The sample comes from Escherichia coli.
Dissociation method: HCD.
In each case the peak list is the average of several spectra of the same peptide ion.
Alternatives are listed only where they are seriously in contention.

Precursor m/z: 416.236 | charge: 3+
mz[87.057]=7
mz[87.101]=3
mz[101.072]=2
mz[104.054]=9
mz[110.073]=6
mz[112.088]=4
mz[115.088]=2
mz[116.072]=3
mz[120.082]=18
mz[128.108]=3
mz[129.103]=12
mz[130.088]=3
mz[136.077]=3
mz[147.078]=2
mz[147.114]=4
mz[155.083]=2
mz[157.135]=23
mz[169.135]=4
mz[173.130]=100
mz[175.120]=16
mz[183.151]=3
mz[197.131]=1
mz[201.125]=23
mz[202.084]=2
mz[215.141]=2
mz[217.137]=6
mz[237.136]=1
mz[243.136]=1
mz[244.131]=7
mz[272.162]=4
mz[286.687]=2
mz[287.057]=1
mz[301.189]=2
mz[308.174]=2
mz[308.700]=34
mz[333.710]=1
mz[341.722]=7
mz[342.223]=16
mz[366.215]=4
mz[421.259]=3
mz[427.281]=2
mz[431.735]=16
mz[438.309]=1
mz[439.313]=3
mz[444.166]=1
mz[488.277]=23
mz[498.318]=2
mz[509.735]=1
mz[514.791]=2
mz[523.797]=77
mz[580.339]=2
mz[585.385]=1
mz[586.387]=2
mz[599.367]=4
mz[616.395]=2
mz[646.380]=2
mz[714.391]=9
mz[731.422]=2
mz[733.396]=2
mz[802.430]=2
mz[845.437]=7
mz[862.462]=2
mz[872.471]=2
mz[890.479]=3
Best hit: SLALMDTALRR
Confidence: 99%
Modified residues: none | Formula: C52H95N17O16S | Monoisotopic mass: 1245.6863 Da | Explained intensity: 66% | Stretches of unproven order: T7-R10
Peak identities: 104.05 is M immonium, 112.09 is R-17 immonium, 173.13 is a2, 175.12 is y1, 201.13 is b2, 272.16 is b3, 308.70 is y5^2, 366.22 is y6^2, 427.28 is y3-17, 431.74 is y7^2, 488.28 is y8^2, 498.32 is y4-17, 514.79 is y9-18^2, 523.80 is y9^2, 580.34 is y10^2, 599.37 is y5-17, 616.40 is y5, 714.39 is y6-17, 731.42 is y6, 845.44 is y7-17, 862.46 is y7